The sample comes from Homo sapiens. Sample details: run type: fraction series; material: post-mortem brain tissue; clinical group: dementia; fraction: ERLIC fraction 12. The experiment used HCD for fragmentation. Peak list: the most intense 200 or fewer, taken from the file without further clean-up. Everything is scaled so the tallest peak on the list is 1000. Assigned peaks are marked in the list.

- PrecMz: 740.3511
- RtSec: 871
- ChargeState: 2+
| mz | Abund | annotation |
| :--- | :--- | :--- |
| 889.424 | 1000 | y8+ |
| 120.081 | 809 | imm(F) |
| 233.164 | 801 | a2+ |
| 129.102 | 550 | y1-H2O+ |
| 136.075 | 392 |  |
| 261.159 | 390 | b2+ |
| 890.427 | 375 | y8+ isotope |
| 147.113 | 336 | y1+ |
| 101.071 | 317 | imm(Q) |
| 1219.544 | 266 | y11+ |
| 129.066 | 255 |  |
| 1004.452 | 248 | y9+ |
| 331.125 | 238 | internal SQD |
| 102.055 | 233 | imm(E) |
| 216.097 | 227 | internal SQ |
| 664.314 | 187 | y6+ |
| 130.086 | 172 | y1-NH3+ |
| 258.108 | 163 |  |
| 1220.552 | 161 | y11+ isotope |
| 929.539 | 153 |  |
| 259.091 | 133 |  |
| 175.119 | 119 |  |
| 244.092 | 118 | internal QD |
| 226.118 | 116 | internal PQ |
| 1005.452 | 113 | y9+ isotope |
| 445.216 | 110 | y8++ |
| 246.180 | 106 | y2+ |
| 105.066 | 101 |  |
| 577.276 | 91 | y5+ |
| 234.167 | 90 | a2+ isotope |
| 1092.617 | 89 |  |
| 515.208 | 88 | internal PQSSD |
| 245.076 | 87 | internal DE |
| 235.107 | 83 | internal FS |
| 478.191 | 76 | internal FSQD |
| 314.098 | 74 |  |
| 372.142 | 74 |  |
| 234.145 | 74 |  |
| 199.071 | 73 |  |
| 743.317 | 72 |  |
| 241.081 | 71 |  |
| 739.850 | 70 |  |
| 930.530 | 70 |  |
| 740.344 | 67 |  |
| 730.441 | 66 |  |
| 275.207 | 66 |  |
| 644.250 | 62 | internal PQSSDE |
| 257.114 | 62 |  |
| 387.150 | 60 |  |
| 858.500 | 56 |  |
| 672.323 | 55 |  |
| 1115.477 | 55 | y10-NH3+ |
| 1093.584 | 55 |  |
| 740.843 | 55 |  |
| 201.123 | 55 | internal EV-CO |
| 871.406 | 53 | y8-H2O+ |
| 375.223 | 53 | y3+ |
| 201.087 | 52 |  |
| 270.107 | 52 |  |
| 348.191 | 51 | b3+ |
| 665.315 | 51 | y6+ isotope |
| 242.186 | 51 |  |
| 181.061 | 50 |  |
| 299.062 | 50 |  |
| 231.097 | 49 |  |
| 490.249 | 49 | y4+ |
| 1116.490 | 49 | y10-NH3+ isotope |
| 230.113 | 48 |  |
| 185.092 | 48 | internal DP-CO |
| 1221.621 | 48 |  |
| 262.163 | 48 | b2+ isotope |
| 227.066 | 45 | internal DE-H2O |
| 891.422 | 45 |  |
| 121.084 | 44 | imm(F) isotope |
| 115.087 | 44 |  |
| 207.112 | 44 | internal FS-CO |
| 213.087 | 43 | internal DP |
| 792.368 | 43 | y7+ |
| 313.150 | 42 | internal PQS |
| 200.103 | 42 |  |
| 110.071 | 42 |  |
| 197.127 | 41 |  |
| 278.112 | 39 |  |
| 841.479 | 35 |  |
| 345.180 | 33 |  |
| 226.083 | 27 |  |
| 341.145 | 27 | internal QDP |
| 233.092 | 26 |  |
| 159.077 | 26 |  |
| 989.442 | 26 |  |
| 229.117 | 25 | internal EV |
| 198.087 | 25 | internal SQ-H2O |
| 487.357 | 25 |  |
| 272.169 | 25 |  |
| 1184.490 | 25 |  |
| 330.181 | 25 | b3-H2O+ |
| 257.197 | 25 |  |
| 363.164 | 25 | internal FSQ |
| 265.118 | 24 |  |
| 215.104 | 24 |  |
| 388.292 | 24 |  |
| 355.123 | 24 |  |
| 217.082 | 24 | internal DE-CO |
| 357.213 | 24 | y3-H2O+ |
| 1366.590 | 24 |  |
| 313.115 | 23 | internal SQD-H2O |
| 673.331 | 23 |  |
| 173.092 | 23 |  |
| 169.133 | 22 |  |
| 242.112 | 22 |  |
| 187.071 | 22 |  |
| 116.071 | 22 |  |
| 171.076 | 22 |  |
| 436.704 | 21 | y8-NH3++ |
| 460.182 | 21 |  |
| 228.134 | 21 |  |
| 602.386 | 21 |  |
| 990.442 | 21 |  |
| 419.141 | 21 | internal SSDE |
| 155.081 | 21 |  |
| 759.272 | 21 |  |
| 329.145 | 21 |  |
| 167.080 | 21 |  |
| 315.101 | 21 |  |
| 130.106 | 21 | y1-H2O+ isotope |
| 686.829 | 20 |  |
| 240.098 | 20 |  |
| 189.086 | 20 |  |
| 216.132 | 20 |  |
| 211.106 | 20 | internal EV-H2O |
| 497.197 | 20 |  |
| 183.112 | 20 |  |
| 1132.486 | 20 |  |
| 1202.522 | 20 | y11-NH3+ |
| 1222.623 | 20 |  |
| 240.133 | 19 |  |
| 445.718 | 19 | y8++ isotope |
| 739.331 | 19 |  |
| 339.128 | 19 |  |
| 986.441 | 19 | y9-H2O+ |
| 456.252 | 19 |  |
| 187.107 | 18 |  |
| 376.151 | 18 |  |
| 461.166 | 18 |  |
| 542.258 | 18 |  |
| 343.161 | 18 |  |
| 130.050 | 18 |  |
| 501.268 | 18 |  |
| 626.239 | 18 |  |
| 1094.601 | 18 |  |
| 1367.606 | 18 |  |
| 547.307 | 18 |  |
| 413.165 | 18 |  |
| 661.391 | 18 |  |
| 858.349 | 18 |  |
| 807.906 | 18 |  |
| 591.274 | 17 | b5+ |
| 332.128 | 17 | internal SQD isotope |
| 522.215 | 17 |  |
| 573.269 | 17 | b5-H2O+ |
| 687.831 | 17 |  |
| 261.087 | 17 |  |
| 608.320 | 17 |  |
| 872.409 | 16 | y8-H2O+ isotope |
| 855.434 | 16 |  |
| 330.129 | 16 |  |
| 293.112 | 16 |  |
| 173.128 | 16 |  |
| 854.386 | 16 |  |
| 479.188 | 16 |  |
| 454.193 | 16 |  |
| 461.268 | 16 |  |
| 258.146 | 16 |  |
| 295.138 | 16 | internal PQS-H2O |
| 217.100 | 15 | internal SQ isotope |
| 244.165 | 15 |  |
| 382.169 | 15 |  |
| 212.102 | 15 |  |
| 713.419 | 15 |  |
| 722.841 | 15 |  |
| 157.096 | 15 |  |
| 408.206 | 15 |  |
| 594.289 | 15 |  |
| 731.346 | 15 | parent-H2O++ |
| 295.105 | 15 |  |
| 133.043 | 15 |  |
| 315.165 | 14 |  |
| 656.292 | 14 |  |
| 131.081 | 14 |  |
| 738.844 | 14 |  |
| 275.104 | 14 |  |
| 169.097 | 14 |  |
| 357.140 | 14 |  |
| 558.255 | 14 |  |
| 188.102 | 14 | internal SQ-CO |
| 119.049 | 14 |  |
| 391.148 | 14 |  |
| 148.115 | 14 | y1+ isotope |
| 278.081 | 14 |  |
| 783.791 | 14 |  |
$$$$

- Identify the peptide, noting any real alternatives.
  IFSQDPQSSDEVK
Probability correct: 99%
Probably mixed in: GAEEYAQQDVLKK (2+), giving b2+ (129.07), b3+ (258.11), y2+ (275.21), b4+ (387.15), y3+ (388.29), y4+ (487.36), y5+ (602.39), y6+ (730.44), y7+ (858.50), y8+ (929.54)